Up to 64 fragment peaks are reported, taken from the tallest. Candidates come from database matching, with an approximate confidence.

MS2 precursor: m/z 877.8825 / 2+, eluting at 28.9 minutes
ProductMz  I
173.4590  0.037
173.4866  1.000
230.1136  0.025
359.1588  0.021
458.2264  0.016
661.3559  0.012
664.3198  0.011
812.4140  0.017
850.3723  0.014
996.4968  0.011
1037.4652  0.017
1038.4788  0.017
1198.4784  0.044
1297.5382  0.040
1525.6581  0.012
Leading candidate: TQEVVC(+58.01)TNC(+58.01)PTGTTGK (confidence 90%)
Modifications: carboxymethylation on C6 and carboxymethylation on C9
Chemical formula: C69H115N19O30S2
Calculated monoisotopic mass: 1753.7499 Da
Error: +0.3 ppm
Order not shown by the fragments: T1-Q2, T7-C9, P10-K16
Marked peaks: b2 (230.11); b3 (359.16); b4 (458.23); y7 (661.36); y10 (1037.47); y11 (1198.48); y12 (1297.54); y14 (1525.66)

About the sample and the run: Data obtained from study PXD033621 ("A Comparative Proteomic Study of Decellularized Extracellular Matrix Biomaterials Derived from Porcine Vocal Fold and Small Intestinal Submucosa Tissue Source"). Sample organism: Sus scrofa. Sample details: material: vocal fold; treatment: decellularized. The enzyme used for digestion was trypsin. Recorded on Orbitrap Fusion.